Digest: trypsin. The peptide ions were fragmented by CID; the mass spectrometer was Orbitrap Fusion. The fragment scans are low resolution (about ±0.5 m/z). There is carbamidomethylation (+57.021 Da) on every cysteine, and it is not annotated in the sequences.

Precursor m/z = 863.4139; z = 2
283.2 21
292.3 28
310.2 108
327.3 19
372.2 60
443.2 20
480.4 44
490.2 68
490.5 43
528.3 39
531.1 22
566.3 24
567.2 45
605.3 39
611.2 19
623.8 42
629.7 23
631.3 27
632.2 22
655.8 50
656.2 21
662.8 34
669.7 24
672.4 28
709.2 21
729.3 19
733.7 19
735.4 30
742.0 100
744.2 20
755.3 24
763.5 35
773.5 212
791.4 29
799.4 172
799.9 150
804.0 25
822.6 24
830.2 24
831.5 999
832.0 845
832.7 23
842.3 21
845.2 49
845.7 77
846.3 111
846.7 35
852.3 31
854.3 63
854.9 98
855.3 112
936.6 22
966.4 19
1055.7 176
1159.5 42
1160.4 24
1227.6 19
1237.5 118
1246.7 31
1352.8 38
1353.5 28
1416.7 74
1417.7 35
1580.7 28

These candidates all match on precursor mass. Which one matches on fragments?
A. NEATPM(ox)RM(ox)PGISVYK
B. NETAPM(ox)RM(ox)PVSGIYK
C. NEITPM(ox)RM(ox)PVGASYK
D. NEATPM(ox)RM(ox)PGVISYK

Result: B, NETAPM(ox)RM(ox)PVSGIYK.

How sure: high
Identified fragments: {"310.2": "y2", "480.4": "y4", "567.2": "y5", "763.5": "y7", "655.8": "y11^2+", "742.0": "y13^2+", "1159.5": "b10", "1246.7": "b11", "1416.7": "b13", "292.3": "y2-18", "799.4": "b7-17", "855.3": "p-17^2+", "1160.4": "b10 isotope", "1417.7": "b13 isotope"}